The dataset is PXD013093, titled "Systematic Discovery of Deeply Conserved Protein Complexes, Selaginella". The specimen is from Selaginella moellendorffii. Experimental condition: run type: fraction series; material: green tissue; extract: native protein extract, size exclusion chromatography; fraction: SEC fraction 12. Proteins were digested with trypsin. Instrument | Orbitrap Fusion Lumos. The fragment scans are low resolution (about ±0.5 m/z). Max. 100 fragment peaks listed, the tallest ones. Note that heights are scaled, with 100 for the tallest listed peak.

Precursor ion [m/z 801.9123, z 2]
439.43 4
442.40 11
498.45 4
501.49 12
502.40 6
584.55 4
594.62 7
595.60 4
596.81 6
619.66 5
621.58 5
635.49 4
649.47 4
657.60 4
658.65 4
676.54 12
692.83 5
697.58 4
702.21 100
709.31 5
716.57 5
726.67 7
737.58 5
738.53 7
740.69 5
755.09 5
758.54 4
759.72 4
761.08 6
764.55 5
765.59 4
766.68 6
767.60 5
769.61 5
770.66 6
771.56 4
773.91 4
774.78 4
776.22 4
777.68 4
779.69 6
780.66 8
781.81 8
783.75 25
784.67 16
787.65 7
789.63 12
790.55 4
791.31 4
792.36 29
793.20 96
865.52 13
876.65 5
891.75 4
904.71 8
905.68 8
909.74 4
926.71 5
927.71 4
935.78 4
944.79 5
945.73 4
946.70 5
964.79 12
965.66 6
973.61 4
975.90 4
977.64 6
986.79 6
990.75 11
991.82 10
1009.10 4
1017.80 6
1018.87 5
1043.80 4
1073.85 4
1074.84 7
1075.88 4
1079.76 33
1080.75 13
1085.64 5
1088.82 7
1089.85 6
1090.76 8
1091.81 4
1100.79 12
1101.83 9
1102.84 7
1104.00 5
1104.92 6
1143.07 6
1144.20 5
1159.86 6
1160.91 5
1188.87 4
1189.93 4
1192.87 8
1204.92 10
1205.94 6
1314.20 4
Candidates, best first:
1) EAPLIDVTEHGFFK (0.99)
PTMs: none | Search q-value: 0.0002 | Neutral mass: 1601.810 Da | Order not fixed by the main ion series: E1-A2, P3-L4, G11-K14
Labelled peaks:
  702.21 y_12++
  793.20 prec-H2O++
  1079.76 y_9
  865.52 y_7
  1080.75 y_9 isotope
  964.79 y_8
  1192.87 y_10
  738.53 b_7
  965.66 y_8 isotope
  764.55 y_6
  621.58 b_6-H2O
  946.70 y_8-H2O
  635.49 y_5
  498.45 y_4